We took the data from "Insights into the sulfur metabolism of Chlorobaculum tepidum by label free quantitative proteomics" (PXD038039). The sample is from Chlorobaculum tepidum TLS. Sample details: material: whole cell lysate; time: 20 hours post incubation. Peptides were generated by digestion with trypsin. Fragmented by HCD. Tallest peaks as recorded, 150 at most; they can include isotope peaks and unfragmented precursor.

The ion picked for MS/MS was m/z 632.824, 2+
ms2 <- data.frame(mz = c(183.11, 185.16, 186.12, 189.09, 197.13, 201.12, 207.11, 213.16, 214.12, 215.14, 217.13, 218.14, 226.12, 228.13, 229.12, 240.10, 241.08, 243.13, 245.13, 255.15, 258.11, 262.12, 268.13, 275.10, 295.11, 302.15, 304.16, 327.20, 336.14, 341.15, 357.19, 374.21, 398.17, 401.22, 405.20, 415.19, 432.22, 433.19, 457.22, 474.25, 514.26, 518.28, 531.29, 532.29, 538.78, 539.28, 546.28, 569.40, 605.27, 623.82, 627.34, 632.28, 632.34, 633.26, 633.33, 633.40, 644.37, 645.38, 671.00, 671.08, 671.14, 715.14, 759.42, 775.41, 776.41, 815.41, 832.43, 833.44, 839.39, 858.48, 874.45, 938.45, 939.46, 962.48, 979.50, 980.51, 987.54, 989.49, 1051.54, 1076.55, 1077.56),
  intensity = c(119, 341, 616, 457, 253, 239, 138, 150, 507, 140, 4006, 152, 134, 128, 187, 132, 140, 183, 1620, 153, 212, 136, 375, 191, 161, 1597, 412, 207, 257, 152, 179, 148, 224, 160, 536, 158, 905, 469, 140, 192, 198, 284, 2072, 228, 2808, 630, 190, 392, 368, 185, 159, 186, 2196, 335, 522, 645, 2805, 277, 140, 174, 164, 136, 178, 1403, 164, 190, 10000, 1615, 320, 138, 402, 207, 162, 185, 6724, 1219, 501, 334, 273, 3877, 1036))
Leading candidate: STPFGMLVQER, 99%
Bond coverage: 8 of 10
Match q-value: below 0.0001
Protein match: Bifunctional purine biosynthesis protein PurH (purH, Q8KFK6)
Taxon: Chlorobaculum tepidum
Measured neutral mass: 1263.633 Da
Order not shown by the fragments: S1-T2, E10-R11
Peaks accounted for: {"185.16": "int LV-CO", "189.09": "b2", "213.16": "int LV", "217.13": "int PF-CO", "218.14": "int PF-CO isotope", "228.13": "int VQ", "240.10": "int QE-H2O", "245.13": "int PF", "258.11": "int QE", "268.13": "b3-H2O", "302.15": "int PFG", "304.16": "y2", "336.14": "int FGM", "401.22": "int GMLV", "415.19": "b4-H2O", "432.22": "y3", "433.19": "int PFGM", "514.26": "y4-NH3", "531.29": "y4", "532.29": "y4 isotope", "538.78": "y9^2", "539.28": "y9^2 isotope", "546.28": "int PFGML", "623.82": "precursor-H2O^2", "627.34": "y5-NH3", "644.37": "y5", "645.38": "y5 isotope", "775.41": "y6", "776.41": "y6 isotope", "815.41": "b8-H2O", "832.43": "y7", "833.44": "y7 isotope", "962.48": "y8-NH3", "979.50": "y8", "980.51": "y8 isotope", "1076.55": "y9", "1077.56": "y9 isotope"}